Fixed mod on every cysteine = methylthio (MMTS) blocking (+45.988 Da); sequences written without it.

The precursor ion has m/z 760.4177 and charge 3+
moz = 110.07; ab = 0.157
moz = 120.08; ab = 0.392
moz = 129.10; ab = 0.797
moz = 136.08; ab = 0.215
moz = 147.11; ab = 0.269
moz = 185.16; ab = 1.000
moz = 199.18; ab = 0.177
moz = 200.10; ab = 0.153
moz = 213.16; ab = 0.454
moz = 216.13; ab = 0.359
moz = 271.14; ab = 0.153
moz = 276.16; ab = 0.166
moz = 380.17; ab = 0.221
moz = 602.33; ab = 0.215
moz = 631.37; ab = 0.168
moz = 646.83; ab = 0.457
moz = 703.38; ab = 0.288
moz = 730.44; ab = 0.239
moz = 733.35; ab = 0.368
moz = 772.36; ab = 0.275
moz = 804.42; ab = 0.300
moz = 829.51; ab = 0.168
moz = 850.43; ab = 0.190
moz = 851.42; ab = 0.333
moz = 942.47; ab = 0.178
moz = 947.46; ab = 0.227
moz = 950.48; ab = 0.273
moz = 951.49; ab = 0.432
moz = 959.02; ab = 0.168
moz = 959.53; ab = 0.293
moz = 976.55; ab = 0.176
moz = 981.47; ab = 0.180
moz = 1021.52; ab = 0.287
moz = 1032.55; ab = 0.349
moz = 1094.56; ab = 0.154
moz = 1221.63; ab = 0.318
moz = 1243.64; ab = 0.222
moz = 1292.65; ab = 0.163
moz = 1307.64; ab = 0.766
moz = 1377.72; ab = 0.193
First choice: SKFGANAILGVSLAVCKAGAVEK
Estimated confidence: probable
Chemical formula: C100H171N27O29S2 | Theoretical neutral mass: 2278.2177 Da | Error: +5.9 ppm | Explained intensity: 37% | Cleavages seen: 10 of 22 | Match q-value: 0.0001 | Neutral mass: 2278.231 Da | Residues the ladder does not order: S1-K2, G4-L9, S12-L13, C16-V21
Peak identities: imm. F at 120.08, y1-H2O at 129.10, y1 at 147.11, internal-AGA at 200.10, b2 at 216.13, y2 at 276.16, y8 at 851.42, y9 at 950.48, y20^2+ at 959.02, b10 at 959.53, y10 at 1021.52, y21^2+ at 1032.55, y12 at 1221.63, y14 at 1377.72

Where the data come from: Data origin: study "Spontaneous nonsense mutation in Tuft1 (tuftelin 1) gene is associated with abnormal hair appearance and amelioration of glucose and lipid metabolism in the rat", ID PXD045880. Species: Rattus norvegicus. Recorded for this sample: strain: BXH6 recombinant inbred; material: liver; genotype: Tuft1 nonsense mutant. Proteins were subjected to digestion with trypsin. The spectra come from Orbitrap Exploris 480, and fragmentation was by HCD.